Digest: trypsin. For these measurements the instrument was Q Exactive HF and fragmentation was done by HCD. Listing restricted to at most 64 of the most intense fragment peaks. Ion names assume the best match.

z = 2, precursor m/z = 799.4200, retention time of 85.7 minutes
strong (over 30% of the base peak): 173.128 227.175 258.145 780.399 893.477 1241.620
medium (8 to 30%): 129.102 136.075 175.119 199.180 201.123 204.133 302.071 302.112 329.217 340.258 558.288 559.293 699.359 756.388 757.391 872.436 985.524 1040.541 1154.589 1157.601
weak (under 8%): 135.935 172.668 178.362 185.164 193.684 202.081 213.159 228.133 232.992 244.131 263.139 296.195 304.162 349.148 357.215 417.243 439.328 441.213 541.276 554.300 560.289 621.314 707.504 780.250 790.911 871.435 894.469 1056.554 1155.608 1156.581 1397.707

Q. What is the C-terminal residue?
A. Arginine, written R.

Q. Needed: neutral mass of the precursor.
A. It comes to 1596.825 Da, via (m/z − 1.00728) × 2.

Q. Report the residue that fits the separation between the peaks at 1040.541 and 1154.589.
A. The gap amounts to 114.048; the matching residue is asparagine (N) at residue mass 114.043.

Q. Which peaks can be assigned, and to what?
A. 173.13 is a2+; 175.12 is y1+; 201.12 is b2+; 202.08 is int(SN); 258.15 is b3+; 304.16 is y2+; 329.22 is a4+; 349.15 is int(SNF); 357.22 is b4+; 417.24 is y3+; 554.30 is y4+; 558.29 is b6+; 621.31 is y10++; 699.36 is y12++; 780.40 is y6+; 790.91 is parent-NH3++; 893.48 is y7+; 1040.54 is y8+; 1154.59 is y9+; 1241.62 is y10+; 1397.71 is y12+

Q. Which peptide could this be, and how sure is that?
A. SIGVSNFLPEHLER - 99%